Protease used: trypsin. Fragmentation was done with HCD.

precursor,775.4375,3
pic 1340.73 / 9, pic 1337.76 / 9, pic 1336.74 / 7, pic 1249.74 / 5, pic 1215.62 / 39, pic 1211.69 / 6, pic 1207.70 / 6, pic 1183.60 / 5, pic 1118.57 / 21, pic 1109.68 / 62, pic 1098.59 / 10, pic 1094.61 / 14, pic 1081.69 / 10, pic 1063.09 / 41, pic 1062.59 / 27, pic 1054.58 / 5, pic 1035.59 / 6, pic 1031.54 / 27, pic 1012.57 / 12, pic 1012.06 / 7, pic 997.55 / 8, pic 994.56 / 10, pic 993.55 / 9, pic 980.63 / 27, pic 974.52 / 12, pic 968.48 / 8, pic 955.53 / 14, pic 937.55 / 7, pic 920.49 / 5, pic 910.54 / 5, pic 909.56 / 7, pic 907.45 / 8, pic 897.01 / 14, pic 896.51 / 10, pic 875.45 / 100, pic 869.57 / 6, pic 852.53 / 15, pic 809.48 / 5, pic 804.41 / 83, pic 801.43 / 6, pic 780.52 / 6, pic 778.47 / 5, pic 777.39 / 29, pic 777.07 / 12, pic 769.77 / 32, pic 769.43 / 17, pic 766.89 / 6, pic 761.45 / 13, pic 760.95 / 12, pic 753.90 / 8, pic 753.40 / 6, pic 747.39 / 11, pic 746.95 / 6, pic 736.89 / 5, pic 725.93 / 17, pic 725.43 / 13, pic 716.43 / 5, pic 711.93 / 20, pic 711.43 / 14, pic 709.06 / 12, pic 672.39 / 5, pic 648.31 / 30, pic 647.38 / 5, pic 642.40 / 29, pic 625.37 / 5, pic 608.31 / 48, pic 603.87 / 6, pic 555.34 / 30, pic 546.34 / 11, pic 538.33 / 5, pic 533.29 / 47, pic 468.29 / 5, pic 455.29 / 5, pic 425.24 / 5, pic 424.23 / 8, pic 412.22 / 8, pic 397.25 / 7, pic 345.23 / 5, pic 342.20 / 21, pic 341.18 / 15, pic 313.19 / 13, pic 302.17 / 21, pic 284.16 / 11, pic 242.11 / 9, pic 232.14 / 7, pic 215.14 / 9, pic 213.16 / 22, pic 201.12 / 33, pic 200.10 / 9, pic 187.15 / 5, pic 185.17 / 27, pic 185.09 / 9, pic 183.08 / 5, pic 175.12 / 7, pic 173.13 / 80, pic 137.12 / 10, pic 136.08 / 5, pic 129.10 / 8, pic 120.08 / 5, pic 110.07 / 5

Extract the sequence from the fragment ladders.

Since the precursor at m/z 775.4375 has charge 3+, its neutral mass is 2323.291 Da.

y-ion series, C-terminus onward, starting at 19.018 (water plus a proton):
y1 175.12: +156.10 = R
y2 232.14: +57.02 = G
y3 345.23: +113.09 = L/I
y5 533.29: +188.06 = a gap consistent with G + M, or S + T
y6 648.31: +115.02 = D
y7 747.39: +99.08 = V
y8 804.41: +57.02 = G
y9 875.45: +71.04 = A
y10 974.52: +99.07 = V
y11 1031.54: +57.02 = G
y12 1118.57: +87.03 = S
y13 1215.62: +97.05 = P
From the final y ion to the full peptide (MH+): 1108.68 = a gap that this step does not resolve

We read the b series from the N-terminus, starting from a proton (1.007):
b2 201.12: +200.11 = a gap consistent with L/I + S, or T + V
b3 302.17: +101.05 = T
b ion 642.40: +340.23 = a gap that this step does not resolve
b ion 852.53: +210.13 = a gap consistent with L/I + P
b ion 980.63: +128.10 = K
b ion 1109.68: +129.05 = E

Putting the steps together: <gap 200.11>T<gap 340.23><gap 210.13>KEPSGVAGVD<gap 188.06>LGR. This is not a full sequence. Read L as L or I.

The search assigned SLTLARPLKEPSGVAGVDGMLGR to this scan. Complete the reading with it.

The gap of 200.11 is SL, calculated 200.116.
The gap of 340.23 is LAR, calculated 340.222.
The gap of 210.13 is PL, calculated 210.137.
The gap of 188.06 is GM, calculated 188.062.
Calculated mass 2323.268 Da; observed 2323.291 Da.

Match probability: 99%
Peak assignments: 173.13 a2 | 175.12 y1 | 185.09 internal PS | 187.15 internal LT-CO | 201.12 b2 | 215.14 internal LT | 232.14 y2 | 242.11 internal PSG | 284.16 b3-H2O | 302.17 b3 | 313.19 b6-NH3++ | 341.18 internal PSGV | 345.23 y3 | 397.25 b4-H2O | 412.22 internal PSGVA | 468.29 b5-H2O | 533.29 y5 | 546.34 b10-H2O++ | 555.34 b10++ | 603.87 b11++ | 608.31 y13++ | 625.37 b6-NH3 | 642.40 b6 | 647.38 b12++ | 648.31 y6 | 716.43 b14-H2O++ | 725.43 b14++ | 725.93 b14++ 13C | 736.89 y15++ | 747.39 y7 | 760.95 b15++ | 761.45 b15++ 13C | 769.43 precursor-H2O+++ | 769.77 precursor-NH3+++ | 804.41 y8 | 852.53 b8 | 875.45 y9 | 896.51 b18++ | 897.01 b18++ 13C | 955.53 y19++ | 974.52 y10 | 980.63 b9 | 1012.06 y20++ | 1012.57 y20++ 13C | 1031.54 y11 | 1062.59 y21++ | 1063.09 y21++ 13C | 1109.68 b10 | 1118.57 y12 | 1215.62 y13